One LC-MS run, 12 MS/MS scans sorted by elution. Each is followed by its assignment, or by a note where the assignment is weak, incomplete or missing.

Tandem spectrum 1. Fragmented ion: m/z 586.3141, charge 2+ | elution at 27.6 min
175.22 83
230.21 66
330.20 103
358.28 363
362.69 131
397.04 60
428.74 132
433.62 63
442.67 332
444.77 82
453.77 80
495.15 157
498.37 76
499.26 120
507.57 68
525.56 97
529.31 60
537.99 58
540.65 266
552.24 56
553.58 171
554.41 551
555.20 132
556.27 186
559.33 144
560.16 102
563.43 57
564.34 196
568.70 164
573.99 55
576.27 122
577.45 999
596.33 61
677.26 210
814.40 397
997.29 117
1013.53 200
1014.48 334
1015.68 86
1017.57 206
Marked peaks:
  175.22 y1
  576.27 y5
  677.26 y6
  814.40 y7
  358.28 b1
  495.15 b2
  596.33 b3
  362.69 b5^2
  442.67 b6^2
  997.29 b7
  499.26 b7^2
  330.20 a1
  577.45 precursor-H2O^2
What it could be:
1. [+229.1629]-QHTGAC[+57.0215]LR, probability 85%
2. another sequence or form, probability 15%
Chemical formula: C45[13C]4H83N16[15N]O14S; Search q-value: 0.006

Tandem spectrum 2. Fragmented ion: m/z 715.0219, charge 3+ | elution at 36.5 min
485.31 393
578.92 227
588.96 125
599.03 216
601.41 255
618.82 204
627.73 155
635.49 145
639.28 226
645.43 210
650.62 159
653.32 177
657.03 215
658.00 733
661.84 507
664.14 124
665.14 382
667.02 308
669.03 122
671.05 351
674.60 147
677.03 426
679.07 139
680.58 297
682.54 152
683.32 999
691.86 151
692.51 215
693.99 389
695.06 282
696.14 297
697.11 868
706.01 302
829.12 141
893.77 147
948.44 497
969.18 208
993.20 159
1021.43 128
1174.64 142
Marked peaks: nothing assigned
What it could be: none found

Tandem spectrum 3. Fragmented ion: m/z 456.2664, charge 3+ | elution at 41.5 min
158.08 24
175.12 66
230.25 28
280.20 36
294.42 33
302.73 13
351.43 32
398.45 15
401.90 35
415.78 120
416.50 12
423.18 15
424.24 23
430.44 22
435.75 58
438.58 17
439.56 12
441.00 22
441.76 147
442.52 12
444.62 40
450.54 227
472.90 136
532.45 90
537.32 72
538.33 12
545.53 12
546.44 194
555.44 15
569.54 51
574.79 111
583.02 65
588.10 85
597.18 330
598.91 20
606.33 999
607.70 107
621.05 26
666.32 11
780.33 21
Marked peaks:
  175.12 y1
  537.32 y4
  666.32 y5
  780.33 y6
  294.42 b1^2
  351.43 b2^2
  415.78 b3^2
  472.90 b4^2
  546.44 b5^2
  597.18 b6^2
  158.08 y1-NH3
  588.10 b6-H2O^2
  450.54 precursor-H2O^3
  538.33 y4 isotope
What it could be:
1. [+229.1629]-K[+229.1629]NENFTR, probability 95%
Chemical formula: C54[13C]8H101N15[15N]2O17; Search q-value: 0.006

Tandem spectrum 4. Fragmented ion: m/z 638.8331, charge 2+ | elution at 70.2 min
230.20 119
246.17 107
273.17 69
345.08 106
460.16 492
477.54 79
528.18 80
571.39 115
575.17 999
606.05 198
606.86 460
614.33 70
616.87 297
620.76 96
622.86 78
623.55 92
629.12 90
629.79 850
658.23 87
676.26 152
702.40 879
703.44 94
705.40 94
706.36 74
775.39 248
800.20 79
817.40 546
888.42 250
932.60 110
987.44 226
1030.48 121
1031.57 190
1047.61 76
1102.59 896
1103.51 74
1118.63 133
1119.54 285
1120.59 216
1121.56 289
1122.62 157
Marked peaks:
  702.40 y6
  817.40 y7
  932.60 y8
  345.08 b1
  460.16 b2
  575.17 b3
  676.26 b4
  775.39 b5
  888.42 b6
  987.44 b7
  1102.59 b8
  273.17 y2-NH3
  658.23 b4-H2O
  629.79 precursor-H2O^2
  703.44 y6 isotope
  1103.51 b8 isotope
What it could be:
1. [+229.1629]-DDDTVLVDR, probability 99%
Chemical formula: C50[13C]4H90N13[15N]O21; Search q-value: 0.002

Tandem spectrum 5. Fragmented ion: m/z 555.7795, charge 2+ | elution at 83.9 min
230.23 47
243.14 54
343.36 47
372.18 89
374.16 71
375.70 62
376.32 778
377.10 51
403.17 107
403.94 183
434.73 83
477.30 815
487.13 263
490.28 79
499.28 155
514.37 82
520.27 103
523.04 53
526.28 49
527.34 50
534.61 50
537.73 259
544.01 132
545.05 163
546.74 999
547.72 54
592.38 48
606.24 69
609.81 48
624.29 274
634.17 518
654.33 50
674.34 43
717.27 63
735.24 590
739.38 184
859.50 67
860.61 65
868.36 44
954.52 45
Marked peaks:
  376.32 y1
  477.30 y2
  624.29 y3
  739.38 y4
  868.36 y5
  434.73 y5^2
  499.28 y6^2
  243.14 b2
  372.18 b3
  487.13 b4
  634.17 b5
  735.24 b6
  717.27 b6-H2O
  546.74 precursor-H2O^2
What it could be:
1. [+42.0106]-AEEDFTK[+229.1629], probability 98%
Chemical formula: C46[13C]4H76N9[15N]O18; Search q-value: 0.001

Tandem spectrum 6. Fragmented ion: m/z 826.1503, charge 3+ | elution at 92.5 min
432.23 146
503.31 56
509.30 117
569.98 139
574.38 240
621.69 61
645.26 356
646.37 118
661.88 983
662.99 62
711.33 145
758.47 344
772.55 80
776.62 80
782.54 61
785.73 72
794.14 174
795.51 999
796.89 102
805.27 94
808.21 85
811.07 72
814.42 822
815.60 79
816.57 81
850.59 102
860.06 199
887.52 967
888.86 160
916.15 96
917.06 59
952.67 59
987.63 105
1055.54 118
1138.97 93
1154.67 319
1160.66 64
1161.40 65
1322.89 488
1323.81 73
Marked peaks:
  645.26 y3
  758.47 y4
  887.52 y5
  509.30 y6^2
  811.07 y11^2
  916.15 y13^2
  574.38 b7^2
  795.51 b11^2
  860.06 b12^2
  850.59 y12-H2O^2
What it could be:
1. [+229.1629]-RFLLPQYPTDEELIK[+229.1629]R, probability 80%
2. another sequence or form, probability 20%

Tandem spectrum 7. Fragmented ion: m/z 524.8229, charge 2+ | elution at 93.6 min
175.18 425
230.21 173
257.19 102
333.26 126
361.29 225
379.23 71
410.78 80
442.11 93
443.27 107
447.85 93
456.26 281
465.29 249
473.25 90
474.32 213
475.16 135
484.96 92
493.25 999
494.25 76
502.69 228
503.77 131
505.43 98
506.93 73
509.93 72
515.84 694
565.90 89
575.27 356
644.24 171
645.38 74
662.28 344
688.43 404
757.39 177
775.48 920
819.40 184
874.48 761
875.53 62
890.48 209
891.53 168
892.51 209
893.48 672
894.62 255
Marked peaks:
  175.18 y1
  688.43 y6
  361.29 b1
  662.28 b4
  775.48 b5
  874.48 b6
  257.19 y2-NH3
  644.24 b4-H2O
  757.39 b5-H2O
  333.26 a1
  456.26 b2-H2O or y4-H2O
  474.32 b2 or y4
  575.27 y5 or b3
  515.84 precursor-H2O^2
  645.38 b4-H2O isotope
  875.53 b6 isotope
What it could be:
1. [+229.1629]-MLTSLVR, probability 85%
2. another sequence or form, probability 15%
Chemical formula: C43[13C]4H86N11[15N]O12S; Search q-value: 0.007

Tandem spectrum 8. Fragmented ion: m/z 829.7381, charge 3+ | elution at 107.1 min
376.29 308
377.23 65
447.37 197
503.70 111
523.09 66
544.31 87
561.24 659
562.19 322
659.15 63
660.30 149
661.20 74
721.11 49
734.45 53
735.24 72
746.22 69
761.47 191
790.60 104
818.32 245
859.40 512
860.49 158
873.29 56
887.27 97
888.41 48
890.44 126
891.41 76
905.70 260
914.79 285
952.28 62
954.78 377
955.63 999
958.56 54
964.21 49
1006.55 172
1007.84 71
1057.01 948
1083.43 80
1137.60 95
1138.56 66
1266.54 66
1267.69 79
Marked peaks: nothing assigned
What it could be: no reliable match

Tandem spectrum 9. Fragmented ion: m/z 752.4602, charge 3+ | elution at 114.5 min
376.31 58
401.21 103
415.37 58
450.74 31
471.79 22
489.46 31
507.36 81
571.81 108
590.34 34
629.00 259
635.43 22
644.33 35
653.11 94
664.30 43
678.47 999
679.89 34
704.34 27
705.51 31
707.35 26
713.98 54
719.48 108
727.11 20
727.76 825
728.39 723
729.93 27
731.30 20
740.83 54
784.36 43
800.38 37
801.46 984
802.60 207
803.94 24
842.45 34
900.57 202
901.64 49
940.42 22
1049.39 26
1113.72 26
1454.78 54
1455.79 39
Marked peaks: nothing assigned
What it could be: none found

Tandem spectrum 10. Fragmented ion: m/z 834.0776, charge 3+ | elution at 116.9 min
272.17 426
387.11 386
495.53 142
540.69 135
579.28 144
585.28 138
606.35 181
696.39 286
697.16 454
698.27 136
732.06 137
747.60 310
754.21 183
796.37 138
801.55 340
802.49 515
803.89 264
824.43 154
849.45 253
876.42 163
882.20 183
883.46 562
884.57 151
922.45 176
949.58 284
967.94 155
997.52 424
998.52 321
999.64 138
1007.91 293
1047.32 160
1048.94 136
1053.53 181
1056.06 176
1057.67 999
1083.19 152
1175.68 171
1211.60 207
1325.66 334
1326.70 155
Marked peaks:
  272.17 y2
  387.11 y3
  585.28 y5
  876.42 y8
  1175.68 y11
  849.45 b5
  1211.60 b8
  606.35 b8^2
  1325.66 b9
  1007.91 b16^2
  1057.67 b17^2
  579.28 y11-H2O^2
  803.89 b12-H2O^2
  949.58 b15-H2O^2
  1326.70 b9 isotope
What it could be:
1. [+229.1629]-NTQYIC[+57.0215]AMNPTTGSFVVDPR, probability 90%
Chemical formula: C105[13C]4H171N28[15N]O34S2; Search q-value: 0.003

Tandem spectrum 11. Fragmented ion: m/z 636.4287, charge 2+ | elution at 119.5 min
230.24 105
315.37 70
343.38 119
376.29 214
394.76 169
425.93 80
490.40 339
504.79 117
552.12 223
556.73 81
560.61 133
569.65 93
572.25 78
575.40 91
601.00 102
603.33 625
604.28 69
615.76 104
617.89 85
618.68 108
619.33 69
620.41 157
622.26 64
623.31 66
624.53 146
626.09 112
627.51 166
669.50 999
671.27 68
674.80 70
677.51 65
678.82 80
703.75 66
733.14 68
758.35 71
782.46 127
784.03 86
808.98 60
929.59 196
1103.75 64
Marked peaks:
  376.29 y1
  572.25 y3
  669.50 y4
  782.46 y5
  929.59 y6
  343.38 b1
  490.40 b2
  603.33 b3
  315.37 a1
  575.40 a3
  627.51 precursor-H2O^2
  604.28 b3 isotope
What it could be:
1. [+229.1629]-IFLPPVK[+229.1629], probability 75%
2. another sequence or form, probability 25%

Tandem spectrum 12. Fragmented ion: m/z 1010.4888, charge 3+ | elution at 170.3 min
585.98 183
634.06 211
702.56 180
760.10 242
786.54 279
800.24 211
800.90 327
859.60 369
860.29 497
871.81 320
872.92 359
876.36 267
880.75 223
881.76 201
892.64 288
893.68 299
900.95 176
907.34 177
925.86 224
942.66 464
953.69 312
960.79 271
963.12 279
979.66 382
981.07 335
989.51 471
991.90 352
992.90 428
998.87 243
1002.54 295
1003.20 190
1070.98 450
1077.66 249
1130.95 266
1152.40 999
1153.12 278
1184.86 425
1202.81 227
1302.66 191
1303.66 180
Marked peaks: nothing assigned
What it could be: no confident match

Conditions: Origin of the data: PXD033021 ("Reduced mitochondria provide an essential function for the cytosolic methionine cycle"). Taxon: Paratrimastix pyriformis. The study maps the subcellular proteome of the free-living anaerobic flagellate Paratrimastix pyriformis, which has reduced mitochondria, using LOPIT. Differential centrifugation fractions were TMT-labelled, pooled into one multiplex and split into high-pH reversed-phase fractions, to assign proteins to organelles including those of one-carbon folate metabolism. Sample conditions: material: cells; tmt channels: differential centrifugation subcellular fractions (LOPIT). The proteins had been digested by trypsin. For these measurements the instrument was Orbitrap Fusion and fragmentation was done by CID. Low-resolution MS/MS; allow 0.5 m/z on fragment masses.